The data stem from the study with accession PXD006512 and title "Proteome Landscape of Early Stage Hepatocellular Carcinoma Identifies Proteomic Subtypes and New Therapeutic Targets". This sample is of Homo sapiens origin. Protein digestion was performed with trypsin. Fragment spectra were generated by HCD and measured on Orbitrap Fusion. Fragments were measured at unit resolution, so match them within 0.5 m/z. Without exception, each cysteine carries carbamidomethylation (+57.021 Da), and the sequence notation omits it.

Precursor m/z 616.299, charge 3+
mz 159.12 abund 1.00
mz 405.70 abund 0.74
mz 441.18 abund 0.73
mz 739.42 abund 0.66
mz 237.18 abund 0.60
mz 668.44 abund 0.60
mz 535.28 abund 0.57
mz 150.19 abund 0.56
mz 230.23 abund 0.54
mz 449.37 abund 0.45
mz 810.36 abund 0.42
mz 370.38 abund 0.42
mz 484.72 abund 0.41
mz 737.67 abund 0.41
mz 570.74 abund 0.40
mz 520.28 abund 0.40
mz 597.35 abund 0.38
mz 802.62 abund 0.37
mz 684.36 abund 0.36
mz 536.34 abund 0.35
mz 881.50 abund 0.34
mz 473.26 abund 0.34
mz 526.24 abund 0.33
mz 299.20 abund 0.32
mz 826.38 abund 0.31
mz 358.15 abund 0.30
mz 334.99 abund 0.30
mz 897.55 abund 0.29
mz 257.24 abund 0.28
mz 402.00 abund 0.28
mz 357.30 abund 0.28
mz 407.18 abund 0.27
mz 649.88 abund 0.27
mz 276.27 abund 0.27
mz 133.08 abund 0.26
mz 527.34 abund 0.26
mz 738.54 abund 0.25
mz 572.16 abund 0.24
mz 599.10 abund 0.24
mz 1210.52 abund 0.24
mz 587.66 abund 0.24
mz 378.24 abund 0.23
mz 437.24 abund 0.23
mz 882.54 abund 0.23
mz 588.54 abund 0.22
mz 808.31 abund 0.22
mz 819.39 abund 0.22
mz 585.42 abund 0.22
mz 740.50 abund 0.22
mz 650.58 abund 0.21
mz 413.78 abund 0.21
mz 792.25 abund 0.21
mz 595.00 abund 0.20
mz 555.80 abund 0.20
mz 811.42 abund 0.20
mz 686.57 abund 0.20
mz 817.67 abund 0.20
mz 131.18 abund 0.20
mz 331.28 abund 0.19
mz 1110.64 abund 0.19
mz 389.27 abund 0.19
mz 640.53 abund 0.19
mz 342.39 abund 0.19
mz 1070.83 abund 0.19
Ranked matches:
* SAAPGGGSVAAAAAAMGAALGSM (confidence 0.99)
Mods: none
Calculated mass: 1845.8713 Da
Matched intensity: 39%
Bond coverage: 14 of 22
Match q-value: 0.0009
Source protein: Formimidoyltransferase-cyclodeaminase (FTCD, O95954)
Species: Homo sapiens
Identified fragments: 159.12 b2, 441.18 b6, 237.18 y2, 150.19 y1, 230.23 b3, 449.37 b12++, 484.72 b13++, 737.67 y8, 520.28 b14++, 684.36 b9, 826.38 b11, 897.55 b12, 407.18 y4, 649.88 b17++, 738.54 y8 M+1, 808.31 y9, 585.42 b8, 413.78 b11++, 555.80 b15++, 131.18 a2, 1110.64 b15, 389.27 y4-H2O